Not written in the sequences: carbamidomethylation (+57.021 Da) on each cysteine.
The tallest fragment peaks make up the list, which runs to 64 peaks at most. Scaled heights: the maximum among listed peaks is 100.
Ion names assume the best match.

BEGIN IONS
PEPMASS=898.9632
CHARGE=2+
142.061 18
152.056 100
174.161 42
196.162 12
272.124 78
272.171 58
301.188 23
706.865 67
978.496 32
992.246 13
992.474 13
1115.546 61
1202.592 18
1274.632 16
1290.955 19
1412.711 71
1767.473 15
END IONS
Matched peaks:
b3 272.124
y12 1412.711
y12 2+ 706.865
y9 1115.546
y2 272.171
y8 978.496
y10 1202.592
Sequence: GDVLPLSHTITFDEPR (probable)
Modified residues: none
Calculated mass: 1795.9105 Da
Share of listed intensity explained: 59%
Backbone bonds with an ion: 6 of 15
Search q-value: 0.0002
Taxon: Caenorhabditis elegans
Measured neutral mass: 1795.912 Da
Residues whose order the peaks leave open: G1-V3, P5-L6, T9-E14, P15-R16

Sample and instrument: Taxon: Caenorhabditis elegans. Sample conditions: material: whole worm lysate, RNA bait pulldown; time: gravid adult; medium: NGM plates with E. coli HB101. The peptides result from digestion with trypsin. Acquired on Q Exactive. Fragments with a clear isotope pattern were recalculated as singly charged ions.